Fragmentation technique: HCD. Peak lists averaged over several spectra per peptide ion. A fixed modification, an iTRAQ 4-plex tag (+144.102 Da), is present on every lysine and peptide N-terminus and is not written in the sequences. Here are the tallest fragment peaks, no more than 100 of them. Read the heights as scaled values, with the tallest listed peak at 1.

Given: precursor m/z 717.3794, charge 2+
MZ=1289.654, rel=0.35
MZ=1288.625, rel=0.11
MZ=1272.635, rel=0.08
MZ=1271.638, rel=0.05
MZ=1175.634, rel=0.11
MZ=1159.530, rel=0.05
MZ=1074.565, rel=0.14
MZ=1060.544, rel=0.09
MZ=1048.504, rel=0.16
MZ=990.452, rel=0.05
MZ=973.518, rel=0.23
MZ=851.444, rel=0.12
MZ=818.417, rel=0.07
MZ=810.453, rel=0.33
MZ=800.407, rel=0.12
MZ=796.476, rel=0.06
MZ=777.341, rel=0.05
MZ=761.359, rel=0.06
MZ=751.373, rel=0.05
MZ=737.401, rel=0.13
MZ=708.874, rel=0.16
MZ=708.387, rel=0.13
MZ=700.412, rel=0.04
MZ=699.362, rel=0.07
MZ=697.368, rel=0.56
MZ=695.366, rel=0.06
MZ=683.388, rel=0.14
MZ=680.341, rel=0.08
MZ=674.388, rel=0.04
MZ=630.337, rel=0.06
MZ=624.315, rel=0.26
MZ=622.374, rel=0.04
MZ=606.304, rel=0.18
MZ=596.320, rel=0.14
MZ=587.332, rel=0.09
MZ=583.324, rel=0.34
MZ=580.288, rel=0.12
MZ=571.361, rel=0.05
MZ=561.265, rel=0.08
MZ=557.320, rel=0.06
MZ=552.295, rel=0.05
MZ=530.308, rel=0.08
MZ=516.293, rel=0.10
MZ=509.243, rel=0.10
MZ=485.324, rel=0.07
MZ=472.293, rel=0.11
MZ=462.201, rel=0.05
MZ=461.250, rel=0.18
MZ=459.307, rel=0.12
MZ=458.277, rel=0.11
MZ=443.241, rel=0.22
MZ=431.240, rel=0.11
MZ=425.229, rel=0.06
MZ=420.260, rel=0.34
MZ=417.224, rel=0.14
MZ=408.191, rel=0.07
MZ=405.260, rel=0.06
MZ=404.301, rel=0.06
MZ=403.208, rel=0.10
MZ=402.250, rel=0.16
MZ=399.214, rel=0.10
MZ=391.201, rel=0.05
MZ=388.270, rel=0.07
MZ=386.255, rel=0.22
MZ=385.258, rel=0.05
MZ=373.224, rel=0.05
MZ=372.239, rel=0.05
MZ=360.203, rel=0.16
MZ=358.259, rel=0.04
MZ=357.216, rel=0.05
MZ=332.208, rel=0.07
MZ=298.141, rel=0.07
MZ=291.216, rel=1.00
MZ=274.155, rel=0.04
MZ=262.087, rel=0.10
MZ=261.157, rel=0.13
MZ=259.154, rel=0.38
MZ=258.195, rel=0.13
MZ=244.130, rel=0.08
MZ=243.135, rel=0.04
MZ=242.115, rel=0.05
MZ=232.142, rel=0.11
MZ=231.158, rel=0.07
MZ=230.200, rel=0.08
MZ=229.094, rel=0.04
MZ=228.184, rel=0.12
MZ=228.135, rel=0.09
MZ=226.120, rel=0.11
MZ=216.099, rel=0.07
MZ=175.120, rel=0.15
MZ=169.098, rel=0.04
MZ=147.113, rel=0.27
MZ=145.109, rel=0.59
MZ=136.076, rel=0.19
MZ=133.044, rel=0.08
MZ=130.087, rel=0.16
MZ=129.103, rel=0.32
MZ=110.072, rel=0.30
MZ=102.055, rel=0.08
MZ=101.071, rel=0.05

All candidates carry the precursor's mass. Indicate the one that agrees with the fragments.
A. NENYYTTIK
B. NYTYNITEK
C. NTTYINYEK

Option C. Matched b and y ions: 4 for A, 4 for B and 13 for C.

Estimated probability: 99%
Ion assignments: E immonium 102.06; Y immonium 136.08; intact tag 145.11; int IN 228.14; a1+ 231.16; b1+ 259.15; y1+ 291.22; a2+ 332.21; b2+ 360.20; int YIN 391.20; y2-H2O+ 402.25; y2+ 420.26; b3-H2O+ 443.24; b3+ 461.25; y3+ 583.32; a4+ 596.32; b4-H2O+ 606.30; b4+ 624.32; y4-NH3+ 680.34; y4+ 697.37; precursor-NH3++ 708.87; b5+ 737.40; y5+ 810.45; b6+ 851.44; y6+ 973.52; y7+ 1074.57